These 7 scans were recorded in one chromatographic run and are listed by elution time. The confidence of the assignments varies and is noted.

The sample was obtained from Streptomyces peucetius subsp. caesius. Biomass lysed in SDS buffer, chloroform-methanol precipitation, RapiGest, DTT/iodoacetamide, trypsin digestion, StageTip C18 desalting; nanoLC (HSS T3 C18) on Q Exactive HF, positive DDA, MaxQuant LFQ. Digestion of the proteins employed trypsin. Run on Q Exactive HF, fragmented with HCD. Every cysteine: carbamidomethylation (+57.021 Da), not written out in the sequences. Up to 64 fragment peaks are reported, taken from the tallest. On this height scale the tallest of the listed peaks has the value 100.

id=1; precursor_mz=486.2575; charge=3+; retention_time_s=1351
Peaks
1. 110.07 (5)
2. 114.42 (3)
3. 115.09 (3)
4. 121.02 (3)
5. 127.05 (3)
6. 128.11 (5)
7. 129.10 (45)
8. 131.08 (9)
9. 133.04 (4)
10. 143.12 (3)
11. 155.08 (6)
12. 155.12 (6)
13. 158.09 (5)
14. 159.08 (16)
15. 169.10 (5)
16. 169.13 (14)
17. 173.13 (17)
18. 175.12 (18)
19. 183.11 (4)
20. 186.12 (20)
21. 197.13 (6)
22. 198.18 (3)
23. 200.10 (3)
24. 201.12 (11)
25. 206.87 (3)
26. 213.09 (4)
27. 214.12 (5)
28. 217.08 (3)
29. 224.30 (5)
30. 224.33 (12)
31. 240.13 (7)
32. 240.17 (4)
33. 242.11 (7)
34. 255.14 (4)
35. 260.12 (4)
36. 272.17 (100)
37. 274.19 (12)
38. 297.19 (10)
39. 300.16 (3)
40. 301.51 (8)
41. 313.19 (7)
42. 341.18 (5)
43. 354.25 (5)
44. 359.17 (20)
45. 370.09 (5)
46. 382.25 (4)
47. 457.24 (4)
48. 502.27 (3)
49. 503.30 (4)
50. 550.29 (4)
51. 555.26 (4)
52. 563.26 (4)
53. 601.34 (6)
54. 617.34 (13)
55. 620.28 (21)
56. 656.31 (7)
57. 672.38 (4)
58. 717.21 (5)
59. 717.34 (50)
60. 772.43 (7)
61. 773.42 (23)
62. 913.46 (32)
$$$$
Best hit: TGTVGKPVPGCEVR
Confidence in the match: 0.99
Interpreted peaks: 131.08: a2 | 133.04: immonium C(cam) | 158.09: y1-NH3 | 159.08: b2 | 175.12: y1 | 242.11: b3-H2O | 260.12: b3 | 274.19: y2 | 341.18: b4-H2O | 359.17: y6++ | 382.25: internal VGKP | 457.24: y8++ | 563.26: y4 | 620.28: y5 | 717.34: y6 | 913.46: y8

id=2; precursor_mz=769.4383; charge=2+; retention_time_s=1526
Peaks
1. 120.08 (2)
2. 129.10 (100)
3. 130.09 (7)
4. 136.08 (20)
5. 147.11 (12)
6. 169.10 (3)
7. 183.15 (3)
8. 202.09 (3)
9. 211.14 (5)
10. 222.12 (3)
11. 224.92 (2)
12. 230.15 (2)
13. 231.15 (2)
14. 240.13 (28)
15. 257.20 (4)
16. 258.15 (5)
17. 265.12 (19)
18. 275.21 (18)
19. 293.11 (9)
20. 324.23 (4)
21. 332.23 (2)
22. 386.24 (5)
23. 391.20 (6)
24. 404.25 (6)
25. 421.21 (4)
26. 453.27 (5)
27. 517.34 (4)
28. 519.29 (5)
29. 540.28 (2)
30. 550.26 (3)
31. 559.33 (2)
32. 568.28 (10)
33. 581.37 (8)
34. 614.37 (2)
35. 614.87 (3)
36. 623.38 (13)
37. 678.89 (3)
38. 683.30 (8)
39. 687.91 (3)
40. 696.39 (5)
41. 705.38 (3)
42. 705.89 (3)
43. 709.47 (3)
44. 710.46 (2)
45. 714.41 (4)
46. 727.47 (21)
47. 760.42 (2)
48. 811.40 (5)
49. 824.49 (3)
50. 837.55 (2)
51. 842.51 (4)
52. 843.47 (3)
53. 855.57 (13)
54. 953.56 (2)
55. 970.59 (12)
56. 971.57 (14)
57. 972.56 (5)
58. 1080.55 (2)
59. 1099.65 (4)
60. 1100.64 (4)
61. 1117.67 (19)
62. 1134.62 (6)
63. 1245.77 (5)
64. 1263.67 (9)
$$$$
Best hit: YEKFDKPLIEKK
Confidence in the match: 0.99
Interpreted peaks: 120.08: immonium F | 129.10: y1-H2O | 130.09: y1-NH3 | 136.08: immonium Y | 147.11: y1 | 183.15: internal PL-CO | 211.14: internal PL | 230.15: internal EK-CO | 240.13: internal EK-H2O | 257.20: y2-H2O | 258.15: internal EK | 265.12: a2 | 275.21: y2 | 293.11: b2 | 324.23: internal PLI | 386.24: y3-H2O | 391.20: internal KFD | 404.25: y3 | 421.21: b3 | 453.27: internal PLIE | 517.34: y4 | 519.29: internal KFDK | 540.28: a4 | 550.26: b4-H2O | 559.33: y9++ | 568.28: b4 | 581.37: internal PLIEK | 614.87: y10-NH3++ | 623.38: y10++ | 678.89: y11-H2O++ | 683.30: b5 | 687.91: y11++ | 696.39: b11++ | 709.47: y6-H2O | 727.47: y6 | 760.42: prec-H2O++ | 811.40: b6 | 837.55: y7-H2O | 855.57: y7 | 953.56: y8-NH3 | 970.59: y8 | 1099.65: y9-H2O | 1100.64: y9-NH3 | 1117.67: y9 | 1134.62: b9 | 1245.77: y10 | 1263.67: b10

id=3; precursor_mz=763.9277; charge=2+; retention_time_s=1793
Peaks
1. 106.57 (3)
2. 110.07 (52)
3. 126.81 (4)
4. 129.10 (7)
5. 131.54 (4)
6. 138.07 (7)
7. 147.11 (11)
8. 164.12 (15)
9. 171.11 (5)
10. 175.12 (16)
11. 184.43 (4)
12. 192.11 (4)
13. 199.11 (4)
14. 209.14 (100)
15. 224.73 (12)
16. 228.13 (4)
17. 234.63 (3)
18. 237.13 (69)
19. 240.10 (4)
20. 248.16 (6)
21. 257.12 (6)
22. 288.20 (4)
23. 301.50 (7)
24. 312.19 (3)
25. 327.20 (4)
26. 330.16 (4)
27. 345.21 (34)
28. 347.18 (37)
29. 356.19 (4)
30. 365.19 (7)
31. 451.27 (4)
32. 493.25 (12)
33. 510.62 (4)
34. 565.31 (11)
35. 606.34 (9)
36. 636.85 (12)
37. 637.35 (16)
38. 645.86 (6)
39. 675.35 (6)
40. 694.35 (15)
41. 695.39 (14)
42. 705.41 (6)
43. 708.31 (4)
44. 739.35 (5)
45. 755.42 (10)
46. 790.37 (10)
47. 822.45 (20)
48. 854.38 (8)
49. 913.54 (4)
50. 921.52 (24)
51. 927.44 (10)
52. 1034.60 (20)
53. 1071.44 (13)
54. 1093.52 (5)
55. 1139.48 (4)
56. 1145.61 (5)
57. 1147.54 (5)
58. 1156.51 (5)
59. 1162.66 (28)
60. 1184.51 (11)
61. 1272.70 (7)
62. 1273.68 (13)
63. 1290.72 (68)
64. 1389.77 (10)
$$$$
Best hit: HVQQLVKENYLR
Confidence in the match: 0.99
Interpreted peaks: 110.07: immonium H | 175.12: y1 | 209.14: a2 | 228.13: internal VQ | 237.13: b2 | 257.12: internal QQ | 288.20: y2 | 347.18: b3-H2O | 356.19: internal VQQ | 365.19: b3 | 451.27: y3 | 493.25: b4 | 565.31: y4 | 606.34: b5 | 636.85: y10-H2O++ | 637.35: y10-NH3++ | 645.86: y10++ | 694.35: y5 | 695.39: y11++ | 705.41: b6 | 755.42: prec-NH3++ | 822.45: y6 | 921.52: y7 | 1034.60: y8 | 1162.66: y9 | 1272.70: y10-H2O | 1273.68: y10-NH3 | 1290.72: y10

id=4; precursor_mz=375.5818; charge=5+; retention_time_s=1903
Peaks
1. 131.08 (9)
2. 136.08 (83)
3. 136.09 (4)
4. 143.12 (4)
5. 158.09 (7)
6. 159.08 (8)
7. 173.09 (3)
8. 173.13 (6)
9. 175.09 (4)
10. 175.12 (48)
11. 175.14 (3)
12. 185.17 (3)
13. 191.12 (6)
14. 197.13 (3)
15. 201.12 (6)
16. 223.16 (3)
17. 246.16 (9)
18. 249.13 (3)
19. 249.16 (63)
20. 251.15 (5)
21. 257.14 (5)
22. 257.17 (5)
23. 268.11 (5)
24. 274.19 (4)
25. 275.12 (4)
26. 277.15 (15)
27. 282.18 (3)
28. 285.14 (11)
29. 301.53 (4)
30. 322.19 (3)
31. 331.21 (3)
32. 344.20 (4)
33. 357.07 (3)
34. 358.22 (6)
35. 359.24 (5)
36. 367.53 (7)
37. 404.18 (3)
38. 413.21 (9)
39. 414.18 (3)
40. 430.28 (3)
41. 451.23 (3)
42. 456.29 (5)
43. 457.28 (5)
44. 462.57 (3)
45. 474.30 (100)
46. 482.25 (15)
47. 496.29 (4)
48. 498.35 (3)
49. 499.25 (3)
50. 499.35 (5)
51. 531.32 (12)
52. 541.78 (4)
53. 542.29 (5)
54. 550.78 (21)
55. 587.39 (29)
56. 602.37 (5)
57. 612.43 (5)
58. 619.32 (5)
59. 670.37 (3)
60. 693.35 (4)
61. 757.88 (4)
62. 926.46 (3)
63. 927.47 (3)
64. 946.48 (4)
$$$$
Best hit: MASAEFHHFEQLRDR
Confidence in the match: 0.75
Close rivals: MASAEFHHFEQIRDR (0.10)
Interpreted peaks, assuming the first: 158.09: y1-NH3 | 175.09: a2 | 175.12: y1 | 344.20: y5++ | 367.53: y8+++ | 413.21: y9+++ | 414.18: internal EFH | 482.25: y7++ | 541.78: y8-H2O++ | 542.29: y8-H2O++ iso1 | 550.78: y8++ | 619.32: y9++ | 670.37: y5-NH3 | 946.48: y7-NH3

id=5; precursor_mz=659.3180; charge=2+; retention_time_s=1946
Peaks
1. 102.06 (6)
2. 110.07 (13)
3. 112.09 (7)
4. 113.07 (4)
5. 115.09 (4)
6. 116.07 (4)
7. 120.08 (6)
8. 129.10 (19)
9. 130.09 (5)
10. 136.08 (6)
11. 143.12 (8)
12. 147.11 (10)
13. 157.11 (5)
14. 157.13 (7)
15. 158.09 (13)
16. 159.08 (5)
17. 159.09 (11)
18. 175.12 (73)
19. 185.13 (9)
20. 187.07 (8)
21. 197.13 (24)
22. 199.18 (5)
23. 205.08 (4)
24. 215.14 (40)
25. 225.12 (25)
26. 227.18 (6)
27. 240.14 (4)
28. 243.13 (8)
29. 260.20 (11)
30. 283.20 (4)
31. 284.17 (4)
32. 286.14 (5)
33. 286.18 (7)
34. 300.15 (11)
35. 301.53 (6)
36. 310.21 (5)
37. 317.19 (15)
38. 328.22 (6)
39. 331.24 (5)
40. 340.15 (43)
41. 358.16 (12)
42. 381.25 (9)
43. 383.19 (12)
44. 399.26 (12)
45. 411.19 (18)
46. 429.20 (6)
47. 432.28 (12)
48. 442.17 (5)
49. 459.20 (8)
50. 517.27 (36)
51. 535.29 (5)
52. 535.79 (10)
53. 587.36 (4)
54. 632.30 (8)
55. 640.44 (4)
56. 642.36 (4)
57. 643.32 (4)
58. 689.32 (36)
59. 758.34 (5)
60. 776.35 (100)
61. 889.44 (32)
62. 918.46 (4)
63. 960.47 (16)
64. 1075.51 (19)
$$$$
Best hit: ELDALSGDAEAAR
Confidence in the match: 0.99
Interpreted peaks: 102.06: a1 | 112.09: immonium R-NH3 | 157.11: y1-H2O | 157.13: internal AL-CO | 158.09: y1-NH3 | 159.08: internal DA-CO | 175.12: y1 | 185.13: internal AL | 187.07: internal DA | 215.14: a2 | 225.12: b2-H2O | 243.13: b2 | 300.15: internal LDA | 317.19: y3 | 340.15: b3-H2O | 358.16: b3 | 411.19: b4-H2O | 429.20: b4 | 517.27: y5 | 632.30: y6 | 689.32: y7 | 758.34: y8-H2O | 776.35: y8 | 889.44: y9 | 960.47: y10 | 1075.51: y11

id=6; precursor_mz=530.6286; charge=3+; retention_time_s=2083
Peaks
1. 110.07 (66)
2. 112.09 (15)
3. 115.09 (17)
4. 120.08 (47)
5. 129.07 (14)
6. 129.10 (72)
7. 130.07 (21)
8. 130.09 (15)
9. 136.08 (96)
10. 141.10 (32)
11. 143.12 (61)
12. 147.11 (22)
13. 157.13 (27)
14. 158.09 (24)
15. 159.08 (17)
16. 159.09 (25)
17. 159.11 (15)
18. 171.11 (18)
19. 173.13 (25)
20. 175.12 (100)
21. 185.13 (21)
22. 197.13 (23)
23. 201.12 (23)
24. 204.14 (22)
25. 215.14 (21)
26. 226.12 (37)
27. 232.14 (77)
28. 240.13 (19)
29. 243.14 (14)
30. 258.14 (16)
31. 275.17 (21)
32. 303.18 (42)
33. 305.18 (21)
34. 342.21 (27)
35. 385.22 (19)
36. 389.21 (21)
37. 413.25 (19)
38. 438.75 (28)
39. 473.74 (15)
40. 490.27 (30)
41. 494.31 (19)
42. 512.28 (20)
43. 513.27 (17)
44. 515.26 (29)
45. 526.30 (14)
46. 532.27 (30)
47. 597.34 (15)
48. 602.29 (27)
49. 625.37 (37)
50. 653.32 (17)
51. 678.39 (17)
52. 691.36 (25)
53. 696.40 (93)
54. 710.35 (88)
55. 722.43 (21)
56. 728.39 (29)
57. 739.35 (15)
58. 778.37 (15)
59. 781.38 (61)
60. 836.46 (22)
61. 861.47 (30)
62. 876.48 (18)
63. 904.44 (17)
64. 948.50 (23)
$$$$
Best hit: NKVPSVAIAGYTNAGK
Confidence in the match: 0.99
Interpreted peaks: 129.10: y1-H2O | 130.09: y1-NH3 | 136.08: immonium Y | 147.11: y1 | 204.14: y2 | 226.12: b2-NH3 | 243.14: b2 | 258.14: y3-NH3 | 275.17: y3 | 342.21: b3 | 389.21: y4 | 490.27: y5 | 526.30: b5 | 625.37: b6 | 653.32: y6 | 678.39: b7-H2O | 696.40: b7 | 710.35: y7 | 781.38: y8

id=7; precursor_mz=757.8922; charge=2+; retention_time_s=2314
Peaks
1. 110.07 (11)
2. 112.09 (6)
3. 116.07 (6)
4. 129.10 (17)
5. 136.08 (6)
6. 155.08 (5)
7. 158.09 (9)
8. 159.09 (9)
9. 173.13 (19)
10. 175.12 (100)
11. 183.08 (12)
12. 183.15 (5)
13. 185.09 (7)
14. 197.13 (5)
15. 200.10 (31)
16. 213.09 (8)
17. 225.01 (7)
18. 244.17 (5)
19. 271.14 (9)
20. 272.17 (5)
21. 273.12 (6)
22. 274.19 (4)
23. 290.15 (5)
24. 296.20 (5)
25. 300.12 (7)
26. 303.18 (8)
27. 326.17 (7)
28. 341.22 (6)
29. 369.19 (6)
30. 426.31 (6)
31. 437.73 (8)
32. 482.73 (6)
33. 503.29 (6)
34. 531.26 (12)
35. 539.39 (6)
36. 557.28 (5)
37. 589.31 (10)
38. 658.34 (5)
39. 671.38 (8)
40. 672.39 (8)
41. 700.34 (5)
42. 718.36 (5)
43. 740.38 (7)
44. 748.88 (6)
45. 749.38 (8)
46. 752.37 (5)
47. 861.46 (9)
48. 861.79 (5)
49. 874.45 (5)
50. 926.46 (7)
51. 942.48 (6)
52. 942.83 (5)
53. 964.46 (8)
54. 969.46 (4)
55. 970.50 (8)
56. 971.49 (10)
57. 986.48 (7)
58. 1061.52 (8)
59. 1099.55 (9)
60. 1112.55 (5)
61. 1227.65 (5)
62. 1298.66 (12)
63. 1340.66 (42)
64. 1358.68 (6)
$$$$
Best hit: AQAQLEREWLDR
Confidence in the match: 0.99
Interpreted peaks: 112.09: immonium R-NH3 | 158.09: y1-NH3 | 159.09: immonium W | 175.12: y1 | 183.08: b2-NH3 | 200.10: b2 | 271.14: b3 | 273.12: y2-NH3 | 290.15: y2 | 437.73: y6++ | 589.31: y4 | 658.34: y10++ | 700.34: y5-H2O | 718.36: y5 | 748.88: prec-H2O++ | 749.38: prec-NH3++ | 874.45: y6 | 926.46: b8 | 986.48: y7-NH3 | 1099.55: y8-NH3 | 1112.55: b9 | 1298.66: y10-NH3 | 1340.66: b11